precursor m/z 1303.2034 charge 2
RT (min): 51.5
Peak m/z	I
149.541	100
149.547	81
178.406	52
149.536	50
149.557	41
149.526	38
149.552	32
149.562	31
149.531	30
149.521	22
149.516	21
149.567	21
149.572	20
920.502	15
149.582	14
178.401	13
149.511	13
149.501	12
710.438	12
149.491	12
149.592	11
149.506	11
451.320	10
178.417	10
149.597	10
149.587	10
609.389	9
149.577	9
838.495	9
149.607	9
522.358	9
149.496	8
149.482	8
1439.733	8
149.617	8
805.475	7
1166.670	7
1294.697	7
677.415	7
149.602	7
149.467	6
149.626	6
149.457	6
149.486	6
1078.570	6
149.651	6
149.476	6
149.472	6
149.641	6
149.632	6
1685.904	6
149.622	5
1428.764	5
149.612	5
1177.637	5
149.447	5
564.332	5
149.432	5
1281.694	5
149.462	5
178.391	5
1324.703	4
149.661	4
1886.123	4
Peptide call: [TMTpro]-TGTLQDGTVFDTNIQTSAK[TMTpro] (0.90)
Mods: a TMTpro tag on the N-terminus and a TMTpro tag on K19
Formula: C100[13C]14H187N25[15N]4O39
Error: +1.2 ppm
Cleavages seen: 13 of 18
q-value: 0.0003
Protein match: Peptidyl-prolyl cis-trans isomerase FKBP3 (FKBP3, Q00688)
Position in protein: 136-154
Taxon: Homo sapiens
Specificity: one end was not made by the enzyme
Order not fixed by the main ion series: T1-T3, G7-T8, T12-I14
Ions assigned: 451.32 y1, 522.36 y2, 564.33 b3, 609.39 y3, 677.42 b4, 710.44 y4, 805.48 b5, 838.50 y5, 920.50 b6, 1078.57 b8, 1166.67 y8, 1177.64 b9, 1281.69 y9, 1294.70 precursor-NH3++, 1324.70 b10, 1428.76 y10, 1439.73 b11, 1685.90 y13

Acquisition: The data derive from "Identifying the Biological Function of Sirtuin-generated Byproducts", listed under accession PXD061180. Taxon: Homo sapiens. Sample details: strain: HCT116; material: cell lysate; extract: soluble fraction after 48-58 °C heat gradient; multiplexed treatments: water control, O-acetyl-ADP-ribose, ADP-ribose, nicotinamide, NAD, AMP (1 mM each). Enzyme used for proteolysis: trypsin. Instrument: Orbitrap Fusion Lumos (fragmentation by HCD).